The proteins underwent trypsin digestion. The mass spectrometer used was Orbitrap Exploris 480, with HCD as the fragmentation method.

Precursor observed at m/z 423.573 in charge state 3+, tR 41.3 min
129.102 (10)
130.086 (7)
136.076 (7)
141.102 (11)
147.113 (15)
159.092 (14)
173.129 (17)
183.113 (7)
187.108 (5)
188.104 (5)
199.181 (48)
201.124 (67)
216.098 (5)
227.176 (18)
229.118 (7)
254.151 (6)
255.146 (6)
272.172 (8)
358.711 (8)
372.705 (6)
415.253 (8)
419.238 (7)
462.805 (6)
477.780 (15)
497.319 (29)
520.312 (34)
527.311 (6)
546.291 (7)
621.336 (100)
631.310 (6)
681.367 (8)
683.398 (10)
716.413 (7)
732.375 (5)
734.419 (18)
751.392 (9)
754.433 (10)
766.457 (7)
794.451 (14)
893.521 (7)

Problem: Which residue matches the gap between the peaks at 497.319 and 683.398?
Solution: They sit 186.079 apart, and that matches tryptophan (W) (residue mass 186.079).

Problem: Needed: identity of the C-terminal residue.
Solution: Arginine, i.e. R.

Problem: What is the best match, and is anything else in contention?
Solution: NTVSLAWPKPR
Reliability: very likely
Next best: none close

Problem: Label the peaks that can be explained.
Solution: 497.319 (y4) | 477.780 (y8++) | 159.092 (W immonium) | 683.398 (y5) | 754.433 (y6) | 272.172 (y2) | 527.311 (y9++) | 255.146 (y2-NH3) | 188.104 (a2) | 216.098 (b2)

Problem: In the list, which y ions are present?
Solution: y2, y4, y5, y6, y8 and y9.

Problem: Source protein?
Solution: Titin (Ttn, A2ASS6), residues 22768 to 22778.

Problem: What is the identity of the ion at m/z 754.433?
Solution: m/z 754.433, ion y6, the last 6 residues (AWPKPR), charge 1+.